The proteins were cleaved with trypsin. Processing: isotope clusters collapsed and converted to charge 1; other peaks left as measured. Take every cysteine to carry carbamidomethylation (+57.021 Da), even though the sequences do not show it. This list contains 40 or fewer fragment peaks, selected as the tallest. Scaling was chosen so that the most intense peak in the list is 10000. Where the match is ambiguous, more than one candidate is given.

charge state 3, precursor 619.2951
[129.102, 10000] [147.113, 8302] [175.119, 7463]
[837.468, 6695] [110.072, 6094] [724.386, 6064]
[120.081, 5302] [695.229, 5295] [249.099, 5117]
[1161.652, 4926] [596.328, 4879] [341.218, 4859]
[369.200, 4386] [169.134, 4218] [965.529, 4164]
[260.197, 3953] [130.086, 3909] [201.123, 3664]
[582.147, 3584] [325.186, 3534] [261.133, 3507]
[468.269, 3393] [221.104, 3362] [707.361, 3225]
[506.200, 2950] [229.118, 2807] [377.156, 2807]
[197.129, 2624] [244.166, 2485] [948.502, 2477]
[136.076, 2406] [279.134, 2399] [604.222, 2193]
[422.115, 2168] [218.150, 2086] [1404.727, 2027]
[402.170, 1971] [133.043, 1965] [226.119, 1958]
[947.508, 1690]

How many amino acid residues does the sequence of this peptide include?
Number of residues: 15.

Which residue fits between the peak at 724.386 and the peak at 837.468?
The spacing of 113.082 matches leucine or isoleucine (L/I), whose residue mass is 113.084.

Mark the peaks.
mz,ion
175.119,y1 +R
369.200,y3 +GH
468.269,y4 +V
596.328,y5 +Q
724.386,y6 +Q
837.468,y7 +L
965.529,y8 +Q
1161.652,y10 +PV
422.115,b3 +CNM[Oxidation]
582.147,b4 +C
695.229,b5 +L
707.361,y6-NH3
948.502,y8-NH3
133.043,a1
169.134,internal PV-CO
197.129,internal PV
325.186,internal PVQ
341.218,internal VQL
110.072,H immonium

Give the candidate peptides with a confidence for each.
CNM[Oxidation]CLPVQLQQVGHR
Posterior probability: 99%